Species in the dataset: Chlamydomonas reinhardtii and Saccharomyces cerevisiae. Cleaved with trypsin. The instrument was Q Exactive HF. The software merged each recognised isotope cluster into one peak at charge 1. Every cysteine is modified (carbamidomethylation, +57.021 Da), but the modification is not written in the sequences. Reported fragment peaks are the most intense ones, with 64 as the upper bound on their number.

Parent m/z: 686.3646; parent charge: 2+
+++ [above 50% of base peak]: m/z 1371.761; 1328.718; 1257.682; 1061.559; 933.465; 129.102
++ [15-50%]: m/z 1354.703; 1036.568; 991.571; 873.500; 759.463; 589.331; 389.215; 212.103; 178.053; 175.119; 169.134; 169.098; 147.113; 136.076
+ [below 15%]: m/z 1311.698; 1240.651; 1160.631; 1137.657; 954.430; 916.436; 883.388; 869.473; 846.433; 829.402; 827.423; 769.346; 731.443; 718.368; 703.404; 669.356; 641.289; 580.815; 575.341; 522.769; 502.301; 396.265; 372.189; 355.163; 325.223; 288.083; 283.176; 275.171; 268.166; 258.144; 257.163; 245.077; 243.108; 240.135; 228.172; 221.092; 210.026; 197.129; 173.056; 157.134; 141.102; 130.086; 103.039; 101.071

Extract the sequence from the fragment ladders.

Precursor: m/z 686.3646; charge: 2+; neutral mass: 1370.715 Da.

y ions, from the C-terminus, starting at water plus a proton (19.018):
y1 147.113: +128.095 = K
y2 275.171: +128.058 = Q
y3 389.215: +114.044 = N
y4 502.301: +113.086 = L/I
y5 589.331: +87.030 = S
y6 718.368: +129.037 = E
y7 846.433: +128.065 = Q
y8 933.465: +87.032 = S
y9 1061.559: +128.094 = K
y10 1160.631: +99.072 = V
y11 1257.682: +97.051 = P
How far from the last y ion to MH+? 114.04 = a mass that would fit N, or G + G

These steps get as far as <gap 114.04>PVKSQESLNQK, leaving the gaps open. I and L are not distinguished.

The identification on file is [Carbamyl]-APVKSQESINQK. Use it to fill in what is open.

114.04: [Carbamyl]-A, 114.043 by calculation
Calculated mass 1370.715 Da; observed 1370.715 Da.

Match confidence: high
Peak annotations: 101.071 immonium Q | 129.102 y(1)-H2O | 130.086 y(1)-NH3 | 147.113 y(1) | 212.103 b(2) | 257.163 y(2)-H2O | 258.144 y(2)-NH3 | 275.171 y(2) | 283.176 a(3) | 325.223 internal PVK | 372.189 y(3)-NH3 | 389.215 y(3) | 502.301 y(4) | 522.769 y(9)-NH3 2+ | 580.815 y(10) 2+ | 589.331 y(5) | 669.356 internal PVKSQE | 718.368 y(6) | 829.402 y(7)-NH3 | 846.433 y(7) | 916.436 y(8)-NH3 | 933.465 y(8) | 1061.559 y(9) | 1160.631 y(10) | 1240.651 y(11)-NH3 | 1257.682 y(11)